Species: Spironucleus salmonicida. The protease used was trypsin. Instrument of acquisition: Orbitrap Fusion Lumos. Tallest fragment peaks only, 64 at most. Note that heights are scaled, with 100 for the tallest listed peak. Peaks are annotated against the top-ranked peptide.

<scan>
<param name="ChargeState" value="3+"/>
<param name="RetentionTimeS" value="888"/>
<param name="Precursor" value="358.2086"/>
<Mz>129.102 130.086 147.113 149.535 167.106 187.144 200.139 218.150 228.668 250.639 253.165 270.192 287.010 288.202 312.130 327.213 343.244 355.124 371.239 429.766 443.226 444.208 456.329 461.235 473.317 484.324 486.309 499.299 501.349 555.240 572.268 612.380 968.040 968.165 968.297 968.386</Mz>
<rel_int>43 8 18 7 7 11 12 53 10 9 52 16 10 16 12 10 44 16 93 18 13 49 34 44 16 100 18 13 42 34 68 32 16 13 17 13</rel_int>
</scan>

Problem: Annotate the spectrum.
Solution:
- y1, 147.113
- y2, 218.150
- y4, 461.235
- b2, 270.192
- b3, 371.239
- b4, 484.324
- b5, 612.380
- y1-H2O, 129.102
- y1-NH3, 130.086
- y2-H2O, 200.139
- y4-H2O, 443.226
- y4-NH3, 444.208
- y5-NH3, 572.268
- b2-NH3, 253.165
- a3, 343.244
- a4, 456.329
- internal RTLQ, 499.299

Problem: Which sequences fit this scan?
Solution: LRTLQQDAK - 99%